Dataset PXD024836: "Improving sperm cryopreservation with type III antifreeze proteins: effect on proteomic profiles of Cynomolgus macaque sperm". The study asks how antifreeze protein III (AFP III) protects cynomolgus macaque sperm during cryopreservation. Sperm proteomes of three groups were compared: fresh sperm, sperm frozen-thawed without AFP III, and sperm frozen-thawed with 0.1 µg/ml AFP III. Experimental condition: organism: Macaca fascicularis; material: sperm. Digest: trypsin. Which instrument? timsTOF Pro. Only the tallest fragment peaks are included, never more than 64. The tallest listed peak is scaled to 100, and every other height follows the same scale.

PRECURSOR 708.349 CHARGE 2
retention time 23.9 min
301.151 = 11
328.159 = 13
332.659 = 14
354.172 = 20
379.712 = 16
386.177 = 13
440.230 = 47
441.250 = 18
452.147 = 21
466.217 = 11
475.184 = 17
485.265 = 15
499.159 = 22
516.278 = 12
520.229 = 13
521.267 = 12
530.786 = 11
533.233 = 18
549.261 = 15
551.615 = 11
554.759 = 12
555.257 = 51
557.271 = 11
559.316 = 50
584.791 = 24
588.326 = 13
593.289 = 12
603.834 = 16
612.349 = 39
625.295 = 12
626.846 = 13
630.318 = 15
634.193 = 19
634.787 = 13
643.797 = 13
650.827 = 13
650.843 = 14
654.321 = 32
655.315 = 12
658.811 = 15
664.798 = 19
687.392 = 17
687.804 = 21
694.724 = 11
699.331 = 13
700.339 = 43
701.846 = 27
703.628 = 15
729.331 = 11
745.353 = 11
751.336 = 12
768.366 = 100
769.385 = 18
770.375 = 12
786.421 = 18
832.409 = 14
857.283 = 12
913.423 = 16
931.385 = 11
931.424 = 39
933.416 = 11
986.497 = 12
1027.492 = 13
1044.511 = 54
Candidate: VNSALYNVDAGHR
Estimated probability: 99%
Other possibilities: none in contention
Backbone bonds with an ion: 8 of 12
Order not shown by the fragments: N2-S3, A10-R13
Peak assignments: {"y7": 768.366, "y9": 1044.511, "y5": 555.257, "y4": 440.230, "y8": 931.424, "y6": 654.321, "b4-H2O": 354.172, "y8-H2O": 913.423, "b6-H2O": 630.318, "b5": 485.265, "y12++": 658.811, "y9-NH3": 1027.492, "y7-NH3": 751.336, "y8++": 466.217, "b3": 301.151}